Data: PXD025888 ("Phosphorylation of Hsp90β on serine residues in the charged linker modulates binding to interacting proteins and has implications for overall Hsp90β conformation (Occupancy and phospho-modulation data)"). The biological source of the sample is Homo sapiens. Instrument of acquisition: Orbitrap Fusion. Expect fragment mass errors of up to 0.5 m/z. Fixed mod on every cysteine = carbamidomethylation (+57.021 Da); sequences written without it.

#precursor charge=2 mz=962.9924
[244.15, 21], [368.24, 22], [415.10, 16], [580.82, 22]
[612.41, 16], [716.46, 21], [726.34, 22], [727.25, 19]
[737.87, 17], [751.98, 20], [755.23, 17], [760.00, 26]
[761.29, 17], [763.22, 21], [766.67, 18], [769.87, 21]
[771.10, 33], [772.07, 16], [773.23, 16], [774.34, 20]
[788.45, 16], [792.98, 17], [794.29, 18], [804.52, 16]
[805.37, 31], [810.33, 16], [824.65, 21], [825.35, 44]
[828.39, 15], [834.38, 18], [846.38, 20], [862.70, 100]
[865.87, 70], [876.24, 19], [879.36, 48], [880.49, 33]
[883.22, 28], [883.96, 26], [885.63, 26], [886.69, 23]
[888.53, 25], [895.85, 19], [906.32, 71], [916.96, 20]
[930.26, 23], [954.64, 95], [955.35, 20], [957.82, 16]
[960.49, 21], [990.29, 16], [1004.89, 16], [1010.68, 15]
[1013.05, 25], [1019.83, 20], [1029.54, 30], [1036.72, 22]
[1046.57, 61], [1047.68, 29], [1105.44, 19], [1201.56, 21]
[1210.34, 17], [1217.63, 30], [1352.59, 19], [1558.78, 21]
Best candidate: K[Label:13C(6)15N(2)]SQENLGNPSK[Label:13C(6)15N(2)]NEDNVK[Label:13C(6)15N(2)] (confident)
Modifications: a heavy SILAC label on K1, a heavy SILAC label on K11 and a heavy SILAC label on K17
From protein: Protein FAM234A (FAM234A, Q9H0X4)
Measured neutral mass: 1923.970 Da
What each peak is: 368.24: y3 | 612.41: y5 | 726.34: y6 | 1046.57: y9 | 580.82: y10^2+ | 1217.63: y11 | 879.36: b8 | 1029.54: y9-NH3 | 880.49: b8 isotope | 1047.68: y9 isotope